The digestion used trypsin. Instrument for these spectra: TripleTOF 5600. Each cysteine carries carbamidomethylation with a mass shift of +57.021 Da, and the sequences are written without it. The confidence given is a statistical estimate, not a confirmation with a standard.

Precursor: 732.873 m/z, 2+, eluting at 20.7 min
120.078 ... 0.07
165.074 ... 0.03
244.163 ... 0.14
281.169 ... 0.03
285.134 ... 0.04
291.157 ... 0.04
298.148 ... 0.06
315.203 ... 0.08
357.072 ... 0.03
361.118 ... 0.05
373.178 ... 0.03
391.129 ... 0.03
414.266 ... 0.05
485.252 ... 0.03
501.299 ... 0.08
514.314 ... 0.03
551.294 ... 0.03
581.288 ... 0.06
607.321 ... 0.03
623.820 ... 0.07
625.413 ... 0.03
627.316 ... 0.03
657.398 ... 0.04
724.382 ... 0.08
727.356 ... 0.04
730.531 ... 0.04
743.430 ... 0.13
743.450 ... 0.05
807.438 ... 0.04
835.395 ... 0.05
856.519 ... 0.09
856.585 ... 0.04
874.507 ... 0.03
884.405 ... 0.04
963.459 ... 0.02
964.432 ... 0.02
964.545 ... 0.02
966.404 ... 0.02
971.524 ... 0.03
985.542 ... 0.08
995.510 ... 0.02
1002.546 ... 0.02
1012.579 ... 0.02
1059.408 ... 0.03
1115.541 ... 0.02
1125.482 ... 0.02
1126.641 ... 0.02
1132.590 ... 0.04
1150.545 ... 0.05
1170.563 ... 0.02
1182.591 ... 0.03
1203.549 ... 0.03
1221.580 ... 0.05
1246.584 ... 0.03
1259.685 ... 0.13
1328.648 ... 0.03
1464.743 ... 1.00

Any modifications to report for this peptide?
Yes, list oxidation on M4.

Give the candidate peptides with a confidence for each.
FANM[Oxidation]ELLESVAPK (prob. 0.99)

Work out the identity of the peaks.
120.078 -> imm F, 244.163 -> y2, 315.203 -> y3, 391.129 -> int. NM[Oxidation]E, 414.266 -> y4, 501.299 -> y5, 623.820 -> y11²⁺, 743.430 -> y7, 835.395 -> b7, 856.519 -> y8, 964.432 -> b8, 985.542 -> y9, 1132.590 -> y10, 1150.545 -> b10, 1203.549 -> b11-H2O, 1221.580 -> b11, 1464.743 -> precursor

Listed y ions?
y2, y3, y4, y5, y7, y8, y9, y10 and y11.